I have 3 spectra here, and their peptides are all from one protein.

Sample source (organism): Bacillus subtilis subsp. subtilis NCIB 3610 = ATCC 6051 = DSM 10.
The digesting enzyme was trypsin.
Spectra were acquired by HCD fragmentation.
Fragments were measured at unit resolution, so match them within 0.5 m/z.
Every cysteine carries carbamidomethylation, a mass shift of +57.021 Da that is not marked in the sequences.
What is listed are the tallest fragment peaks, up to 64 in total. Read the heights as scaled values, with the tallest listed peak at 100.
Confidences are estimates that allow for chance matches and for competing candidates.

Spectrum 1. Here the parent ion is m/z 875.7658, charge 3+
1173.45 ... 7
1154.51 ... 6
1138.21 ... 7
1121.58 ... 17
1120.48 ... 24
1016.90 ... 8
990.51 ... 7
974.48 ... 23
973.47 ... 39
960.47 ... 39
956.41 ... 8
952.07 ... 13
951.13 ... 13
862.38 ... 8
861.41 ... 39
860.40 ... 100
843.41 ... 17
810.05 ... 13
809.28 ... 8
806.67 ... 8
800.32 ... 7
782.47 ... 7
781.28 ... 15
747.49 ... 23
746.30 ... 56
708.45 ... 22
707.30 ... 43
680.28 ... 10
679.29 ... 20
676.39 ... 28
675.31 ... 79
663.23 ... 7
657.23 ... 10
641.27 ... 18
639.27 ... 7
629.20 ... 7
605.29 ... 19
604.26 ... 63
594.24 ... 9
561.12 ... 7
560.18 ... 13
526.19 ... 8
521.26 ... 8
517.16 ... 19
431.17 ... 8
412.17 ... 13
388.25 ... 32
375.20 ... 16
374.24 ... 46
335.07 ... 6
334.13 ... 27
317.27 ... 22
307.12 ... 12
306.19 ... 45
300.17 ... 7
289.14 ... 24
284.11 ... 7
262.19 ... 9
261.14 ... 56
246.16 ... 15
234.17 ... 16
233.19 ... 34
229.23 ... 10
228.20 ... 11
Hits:
1. WFPYLPSVQNDGTFLNAASEAAAR | 99%
Peaks accounted for: 228.20 -> y2-H2O, 246.16 -> y2, 300.17 -> y3-NH3, 306.19 -> a2, 317.27 -> y3, 334.13 -> b2, 388.25 -> y4, 431.17 -> b3, 517.16 -> y5, 594.24 -> b4, 604.26 -> y6, 605.29 -> y6 isotope, 657.23 -> y7-H2O, 675.31 -> y7, 676.39 -> y7 isotope, 679.29 -> a5, 707.30 -> b5, 708.45 -> b5 isotope, 746.30 -> y8, 747.49 -> y8 isotope, 809.28 -> y16-H2O^2+, 843.41 -> y9-NH3, 860.40 -> y9, 861.41 -> y9 isotope, 951.13 -> y19-H2O^2+, 956.41 -> y10-NH3, 973.47 -> y10, 974.48 -> y10 isotope, 990.51 -> b8, 1120.48 -> y11, 1121.58 -> y11 isotope

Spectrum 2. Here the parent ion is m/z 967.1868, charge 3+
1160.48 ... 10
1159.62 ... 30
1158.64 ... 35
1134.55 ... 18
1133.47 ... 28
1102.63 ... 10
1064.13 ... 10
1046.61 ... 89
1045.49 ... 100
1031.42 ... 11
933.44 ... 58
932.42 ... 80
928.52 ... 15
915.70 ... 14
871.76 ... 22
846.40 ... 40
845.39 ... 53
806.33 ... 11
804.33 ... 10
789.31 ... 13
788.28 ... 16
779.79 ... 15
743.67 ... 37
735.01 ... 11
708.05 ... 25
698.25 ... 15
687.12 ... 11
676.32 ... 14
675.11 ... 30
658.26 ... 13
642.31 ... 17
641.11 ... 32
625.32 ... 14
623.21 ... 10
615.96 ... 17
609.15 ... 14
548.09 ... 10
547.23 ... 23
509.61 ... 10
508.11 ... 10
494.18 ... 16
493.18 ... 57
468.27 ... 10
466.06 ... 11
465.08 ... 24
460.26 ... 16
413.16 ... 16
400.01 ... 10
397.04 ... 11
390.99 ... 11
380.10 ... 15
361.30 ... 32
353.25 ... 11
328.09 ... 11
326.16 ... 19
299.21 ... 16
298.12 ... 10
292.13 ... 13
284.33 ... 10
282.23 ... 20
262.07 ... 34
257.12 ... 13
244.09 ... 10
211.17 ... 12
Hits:
1. GGHAGIPNNSIDPIAAAGQIISGLQSVVSR | 99%
Peaks accounted for: 244.09 -> y2-H2O, 262.07 -> y2, 361.30 -> y3, 380.10 -> b5, 460.26 -> y4, 493.18 -> b6, 494.18 -> b6 isotope, 509.61 -> b11^2+, 547.23 -> y5, 548.09 -> y5 isotope, 615.96 -> b13^2+, 658.26 -> y6-NH3, 675.11 -> y6, 708.05 -> b15^2+ or y14^2+, 743.67 -> y15^2+ or b16^2+, 788.28 -> y7, 845.39 -> y8, 932.42 -> y9, 933.44 -> y9 isotope, 1045.49 -> y10, 1133.47 -> b12, 1134.55 -> b12 isotope, 1158.64 -> y11, 1159.62 -> y11 isotope

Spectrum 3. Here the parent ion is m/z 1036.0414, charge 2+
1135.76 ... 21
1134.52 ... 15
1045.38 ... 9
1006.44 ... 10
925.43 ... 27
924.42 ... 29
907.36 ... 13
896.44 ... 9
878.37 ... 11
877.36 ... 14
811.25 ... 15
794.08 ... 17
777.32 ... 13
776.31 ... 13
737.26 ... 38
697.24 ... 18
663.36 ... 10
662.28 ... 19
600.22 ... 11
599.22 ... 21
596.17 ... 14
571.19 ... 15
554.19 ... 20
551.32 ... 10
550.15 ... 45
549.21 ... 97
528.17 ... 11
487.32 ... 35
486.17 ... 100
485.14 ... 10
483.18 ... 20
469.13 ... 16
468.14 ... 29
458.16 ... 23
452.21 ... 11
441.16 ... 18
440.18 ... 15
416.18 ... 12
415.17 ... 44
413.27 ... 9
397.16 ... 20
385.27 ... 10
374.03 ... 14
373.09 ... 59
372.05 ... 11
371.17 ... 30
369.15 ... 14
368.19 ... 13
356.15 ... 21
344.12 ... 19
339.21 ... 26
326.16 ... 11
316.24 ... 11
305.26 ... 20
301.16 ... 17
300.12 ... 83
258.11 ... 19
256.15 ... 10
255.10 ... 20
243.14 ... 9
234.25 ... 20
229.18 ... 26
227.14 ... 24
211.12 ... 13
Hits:
1. ADIDALPIQEQTNLPFASK | 99%
Peaks accounted for: 234.25 -> y2, 300.12 -> b3, 305.26 -> y3, 397.16 -> b4-H2O, 415.17 -> b4, 416.18 -> b4 isotope, 452.21 -> y4, 458.16 -> a5, 468.14 -> b5-H2O, 486.17 -> b5, 487.32 -> b5 isotope, 549.21 -> y5, 550.15 -> y5 isotope, 571.19 -> a6, 599.22 -> b6, 662.28 -> y6, 663.36 -> y6 isotope, 737.26 -> y13^2+, 776.31 -> y7, 877.36 -> y8, 1134.52 -> y10

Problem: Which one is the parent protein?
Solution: N-acetylcysteine deacetylase (scmP, P54955).

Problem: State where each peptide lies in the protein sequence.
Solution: ADIDALPIQEQTNLPFASK (72-90), GGHAGIPNNSIDPIAAAGQIISGLQSVVSR (190-219), WFPYLPSVQNDGTFLNAASEAAAR (287-310).

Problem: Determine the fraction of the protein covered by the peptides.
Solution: 19% coverage, from 73 of 380 residues.